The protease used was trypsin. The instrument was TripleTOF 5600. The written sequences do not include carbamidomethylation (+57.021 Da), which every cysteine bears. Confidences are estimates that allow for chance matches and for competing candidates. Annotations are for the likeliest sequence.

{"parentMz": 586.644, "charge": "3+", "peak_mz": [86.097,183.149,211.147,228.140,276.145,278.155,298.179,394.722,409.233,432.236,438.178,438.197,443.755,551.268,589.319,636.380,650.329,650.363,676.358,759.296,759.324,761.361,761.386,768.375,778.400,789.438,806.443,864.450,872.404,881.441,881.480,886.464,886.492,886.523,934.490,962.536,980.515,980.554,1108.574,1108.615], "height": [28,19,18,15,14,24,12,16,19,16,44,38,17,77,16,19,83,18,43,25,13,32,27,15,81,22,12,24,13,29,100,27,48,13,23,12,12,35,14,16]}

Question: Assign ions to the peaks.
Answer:
278.155 → y2 +MK
438.178 → y3 +C
551.268 → y4 +I
276.145 → y4 2+
650.329 → y5 +V
778.400 → y6 +Q
934.490 → y8 +GV
211.147 → b2 +IP
636.380 → b6
881.480 → b9 +TSG
980.554 → b10 +V
1108.615 → b11 +Q
761.361 → y6-NH3
806.443 → b8-H2O
864.450 → b9-NH3
962.536 → b10-H2O
183.149 → a2
86.097 → immonium L/I

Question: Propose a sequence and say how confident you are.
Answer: IPTPLNTSGVQVICMK (0.99)